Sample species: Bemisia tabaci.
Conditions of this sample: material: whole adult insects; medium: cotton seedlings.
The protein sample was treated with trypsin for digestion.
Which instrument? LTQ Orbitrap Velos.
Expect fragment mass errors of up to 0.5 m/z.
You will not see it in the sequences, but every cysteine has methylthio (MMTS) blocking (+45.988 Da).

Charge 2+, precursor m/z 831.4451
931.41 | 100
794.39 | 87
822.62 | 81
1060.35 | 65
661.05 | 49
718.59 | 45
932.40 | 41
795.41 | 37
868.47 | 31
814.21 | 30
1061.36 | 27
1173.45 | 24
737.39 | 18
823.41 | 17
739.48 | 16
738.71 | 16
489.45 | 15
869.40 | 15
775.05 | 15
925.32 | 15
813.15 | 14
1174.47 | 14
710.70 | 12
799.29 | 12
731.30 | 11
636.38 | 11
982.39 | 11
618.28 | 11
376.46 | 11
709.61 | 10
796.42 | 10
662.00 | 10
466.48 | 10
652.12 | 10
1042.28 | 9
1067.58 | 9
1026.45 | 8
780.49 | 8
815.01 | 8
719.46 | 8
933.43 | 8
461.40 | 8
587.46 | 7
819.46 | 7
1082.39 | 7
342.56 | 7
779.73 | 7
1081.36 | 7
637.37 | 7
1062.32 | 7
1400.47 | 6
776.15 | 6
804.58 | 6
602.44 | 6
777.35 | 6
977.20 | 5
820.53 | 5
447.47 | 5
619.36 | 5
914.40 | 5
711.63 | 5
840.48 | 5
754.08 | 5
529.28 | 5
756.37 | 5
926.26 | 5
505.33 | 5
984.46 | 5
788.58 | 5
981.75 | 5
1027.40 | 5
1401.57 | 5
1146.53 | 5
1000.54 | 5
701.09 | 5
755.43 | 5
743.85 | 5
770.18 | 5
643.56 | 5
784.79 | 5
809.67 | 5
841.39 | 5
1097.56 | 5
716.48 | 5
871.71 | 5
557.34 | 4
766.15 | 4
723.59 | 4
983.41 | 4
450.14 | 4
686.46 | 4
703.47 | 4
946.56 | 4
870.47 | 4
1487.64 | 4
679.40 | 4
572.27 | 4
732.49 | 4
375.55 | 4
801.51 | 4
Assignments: 636.38 [y5], 737.39 [y6 +T], 794.39 [y7 +G], 931.41 [y8 +H], 466.48 [y8++], 1060.35 [y9 +E], 661.05 [y11++ +FL], 718.59 [y12++ +D], 775.05 [y13++ +L], 602.44 [b5], 731.30 [b6 +E], 868.47 [b7 +H], 925.32 [b8 +G], 1026.45 [b9 +T], 1487.64 [b13], 618.28 [y5-H2O], 914.40 [y8-NH3], 703.47 [a6], 489.45 [y4 or b4], 1173.45 [y10 or b10], 822.62 [precursor-H2O++], 732.49 [b6 iso1], 795.41 [y7 iso1], 869.40 [b7 iso1], 926.26 [b8 iso1], 932.40 [y8 iso1], 1027.40 [b9 iso1], 1061.36 [y9 iso1]
Likeliest peptide: LLDFLEHGTFNLSR
P(correct): 0.90
Modified residues: none | Calculated mass: 1660.8573 Da | Error: +11.0 ppm | Share of listed intensity explained: 59% | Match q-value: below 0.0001 | Protein match: RNA helicase (BEMITA_LOCUS7489, A0A9P0AC14) | Position in protein: 245-258 | Measured neutral mass: 1660.876 Da